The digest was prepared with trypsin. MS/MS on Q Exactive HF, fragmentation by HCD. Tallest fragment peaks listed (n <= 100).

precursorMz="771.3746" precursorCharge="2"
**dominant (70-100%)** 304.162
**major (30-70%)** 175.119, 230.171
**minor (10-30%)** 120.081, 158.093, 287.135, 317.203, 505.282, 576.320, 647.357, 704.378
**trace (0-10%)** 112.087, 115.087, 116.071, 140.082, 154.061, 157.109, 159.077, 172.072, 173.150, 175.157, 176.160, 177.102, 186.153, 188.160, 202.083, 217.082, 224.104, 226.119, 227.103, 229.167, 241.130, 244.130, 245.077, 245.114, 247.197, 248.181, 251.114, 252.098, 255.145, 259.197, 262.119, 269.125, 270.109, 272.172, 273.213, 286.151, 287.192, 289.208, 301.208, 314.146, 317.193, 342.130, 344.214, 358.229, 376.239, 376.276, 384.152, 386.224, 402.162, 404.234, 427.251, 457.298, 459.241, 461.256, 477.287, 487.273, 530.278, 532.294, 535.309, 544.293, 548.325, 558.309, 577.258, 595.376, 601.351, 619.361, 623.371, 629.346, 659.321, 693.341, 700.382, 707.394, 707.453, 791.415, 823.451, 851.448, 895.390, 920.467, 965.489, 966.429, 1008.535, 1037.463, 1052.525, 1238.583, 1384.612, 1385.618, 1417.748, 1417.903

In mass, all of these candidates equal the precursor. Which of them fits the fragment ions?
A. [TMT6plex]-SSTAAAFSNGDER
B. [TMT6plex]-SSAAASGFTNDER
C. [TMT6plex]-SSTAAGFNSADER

[TMT6plex]-SSTAAGFNSADER, option C. Matches among the b and y ions: 11 for A, 6 for B and 16 for C.

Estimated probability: 0.99
Fragment assignments: {"immonium R-NH3": 112.087, "immonium F": 120.081, "y1-H2O": 157.109, "y1-NH3": 158.093, "SA internal": 159.077, "y1": 175.119, "NS internal": 202.083, "DE-CO internal": 217.082, "TAA-H2O internal": 226.119, "tag ion": 230.171, "TAA internal": 244.130, "DE internal": 245.077, "FN internal": 262.119, "y2-H2O": 286.151, "y2-NH3": 287.135, "a1": 289.208, "y2": 304.162, "b1": 317.203, "a2": 376.239, "b2-H2O": 386.224, "y3-NH3": 402.162, "b2": 404.234, "a3": 477.287, "b3-H2O": 487.273, "b3": 505.282, "a4": 548.325, "b4-H2O": 558.309, "b4": 576.320, "y5": 577.258, "a5": 619.361, "b5-H2O": 629.346, "b5": 647.357, "b6": 704.378, "a7": 823.451, "b7": 851.448, "y8": 895.390, "b8": 965.489, "y9": 966.429, "y10": 1037.463, "b9": 1052.525, "b11": 1238.583}